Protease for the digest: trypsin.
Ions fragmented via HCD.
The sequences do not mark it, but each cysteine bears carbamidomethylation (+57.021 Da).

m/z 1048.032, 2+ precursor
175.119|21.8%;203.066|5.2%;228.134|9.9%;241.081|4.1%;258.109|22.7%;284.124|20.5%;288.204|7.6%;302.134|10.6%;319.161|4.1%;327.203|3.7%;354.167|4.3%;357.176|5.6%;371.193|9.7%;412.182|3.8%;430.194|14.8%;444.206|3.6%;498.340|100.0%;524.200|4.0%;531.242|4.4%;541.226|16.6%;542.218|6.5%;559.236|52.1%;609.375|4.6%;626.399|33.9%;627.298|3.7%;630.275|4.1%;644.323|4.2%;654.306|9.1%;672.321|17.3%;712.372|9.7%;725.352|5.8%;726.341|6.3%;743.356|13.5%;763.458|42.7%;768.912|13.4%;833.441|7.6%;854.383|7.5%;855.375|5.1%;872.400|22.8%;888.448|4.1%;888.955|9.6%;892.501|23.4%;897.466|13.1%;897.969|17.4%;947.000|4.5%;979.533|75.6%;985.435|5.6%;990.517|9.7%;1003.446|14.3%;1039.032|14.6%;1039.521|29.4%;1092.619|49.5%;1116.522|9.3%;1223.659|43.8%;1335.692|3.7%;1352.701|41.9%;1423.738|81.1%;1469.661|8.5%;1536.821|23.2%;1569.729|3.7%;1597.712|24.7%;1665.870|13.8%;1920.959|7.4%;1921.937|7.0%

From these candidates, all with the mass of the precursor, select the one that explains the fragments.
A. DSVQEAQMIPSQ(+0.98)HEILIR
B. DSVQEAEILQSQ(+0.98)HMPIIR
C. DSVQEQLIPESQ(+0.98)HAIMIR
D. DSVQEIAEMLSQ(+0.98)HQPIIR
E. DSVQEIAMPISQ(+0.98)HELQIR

Best fit: D

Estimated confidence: 99%
What each peak is: y1 = 175.119; b2 = 203.066; int. VQ = 228.134; int. QE = 258.109; b3-H2O = 284.124; y2 = 288.204; b3 = 302.134; int. VQE = 357.176; int. QEI = 371.193; b4-H2O = 412.182; b4 = 430.194; int. SVQE = 444.206; y4 = 498.340; a5 = 531.242; b5-H2O = 541.226; b5 = 559.236; y5-NH3 = 609.375; y5 = 626.399; a6 = 644.323; b6-H2O = 654.306; b6 = 672.321; y12++ = 712.372; b7-H2O = 725.352; b7 = 743.356; y6 = 763.458; y13++ = 768.912; y14++ = 833.441; b8-H2O = 854.383; b8-NH3 = 855.375; b8 = 872.400; y15-NH3++ = 888.955; y7 = 892.501; y15++ = 897.466; y15++ iso1 = 897.969; y16++ = 947.000; y8 = 979.533; b9-H2O = 985.435; y17++ = 990.517; b9 = 1003.446; prec-H2O++ = 1039.032; prec-NH3++ = 1039.521; y9 = 1092.619; b10 = 1116.522; y10 = 1223.659; y11 = 1352.701; y12 = 1423.738; b13 = 1469.661; y13 = 1536.821; a14 = 1569.729; b14 = 1597.712; y14 = 1665.870